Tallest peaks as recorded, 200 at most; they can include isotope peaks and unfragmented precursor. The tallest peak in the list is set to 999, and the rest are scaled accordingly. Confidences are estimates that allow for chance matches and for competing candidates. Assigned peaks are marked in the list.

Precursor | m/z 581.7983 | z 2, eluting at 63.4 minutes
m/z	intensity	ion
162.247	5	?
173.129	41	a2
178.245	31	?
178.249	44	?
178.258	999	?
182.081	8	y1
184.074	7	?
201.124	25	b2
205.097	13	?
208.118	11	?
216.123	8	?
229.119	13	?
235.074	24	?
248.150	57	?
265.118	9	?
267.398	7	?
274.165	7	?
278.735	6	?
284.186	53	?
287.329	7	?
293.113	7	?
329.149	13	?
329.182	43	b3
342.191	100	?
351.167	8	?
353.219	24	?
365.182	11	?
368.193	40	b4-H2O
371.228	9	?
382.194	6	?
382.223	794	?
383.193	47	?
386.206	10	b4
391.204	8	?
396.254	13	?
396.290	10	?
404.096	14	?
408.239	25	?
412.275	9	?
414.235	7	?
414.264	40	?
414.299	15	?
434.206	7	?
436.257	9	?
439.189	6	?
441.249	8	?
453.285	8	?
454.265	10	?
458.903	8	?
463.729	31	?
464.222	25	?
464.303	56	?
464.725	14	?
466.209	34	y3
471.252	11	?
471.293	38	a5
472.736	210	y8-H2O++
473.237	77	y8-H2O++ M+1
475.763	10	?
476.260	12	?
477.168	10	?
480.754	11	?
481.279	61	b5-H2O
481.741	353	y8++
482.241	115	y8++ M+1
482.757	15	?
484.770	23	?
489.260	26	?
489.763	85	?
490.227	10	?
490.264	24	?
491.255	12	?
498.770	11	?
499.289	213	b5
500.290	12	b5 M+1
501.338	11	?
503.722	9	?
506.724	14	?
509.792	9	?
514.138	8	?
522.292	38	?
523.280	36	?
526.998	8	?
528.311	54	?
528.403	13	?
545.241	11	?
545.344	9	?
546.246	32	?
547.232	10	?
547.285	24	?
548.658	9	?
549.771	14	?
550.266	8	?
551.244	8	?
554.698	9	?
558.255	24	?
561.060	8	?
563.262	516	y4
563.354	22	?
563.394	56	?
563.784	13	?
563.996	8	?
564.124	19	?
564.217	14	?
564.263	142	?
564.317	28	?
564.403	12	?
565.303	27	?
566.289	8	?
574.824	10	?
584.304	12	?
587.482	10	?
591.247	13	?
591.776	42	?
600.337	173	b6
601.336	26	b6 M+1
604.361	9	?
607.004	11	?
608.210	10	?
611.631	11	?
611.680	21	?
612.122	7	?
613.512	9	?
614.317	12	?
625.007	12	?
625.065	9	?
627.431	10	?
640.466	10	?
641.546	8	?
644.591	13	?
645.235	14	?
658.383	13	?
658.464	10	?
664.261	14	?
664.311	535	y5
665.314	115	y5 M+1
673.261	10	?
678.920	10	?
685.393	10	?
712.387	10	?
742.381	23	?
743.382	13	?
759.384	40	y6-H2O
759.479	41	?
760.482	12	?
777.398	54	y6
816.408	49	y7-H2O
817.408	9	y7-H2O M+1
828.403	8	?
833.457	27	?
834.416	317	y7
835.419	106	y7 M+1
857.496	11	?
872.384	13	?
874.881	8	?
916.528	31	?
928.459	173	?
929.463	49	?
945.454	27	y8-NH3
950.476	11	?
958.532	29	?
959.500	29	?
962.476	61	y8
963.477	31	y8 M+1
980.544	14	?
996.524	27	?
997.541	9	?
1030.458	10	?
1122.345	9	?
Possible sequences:
1. SLQGLTPFHY (99%)
Modifications: none; Theoretical neutral mass: 1161.5819 Da; Explained intensity: 43%; Bond coverage: 7 of 9; Source protein: tRNA endonuclease ANKZF1 (ANKZF1, Q9H8Y5); Order not shown by the fragments: S1-L2, F8-H9

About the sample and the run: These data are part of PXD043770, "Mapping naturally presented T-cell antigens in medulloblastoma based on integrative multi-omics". Species of origin: Homo sapiens. The sample: material: brain tumor tissue; clinical group: medulloblastoma; extract: HLA class I immunoprecipitation (W6/32). A protease was not used on the sample before the peptides were measured. Instrument used: Orbitrap Fusion Lumos. Fragmentation used: CID.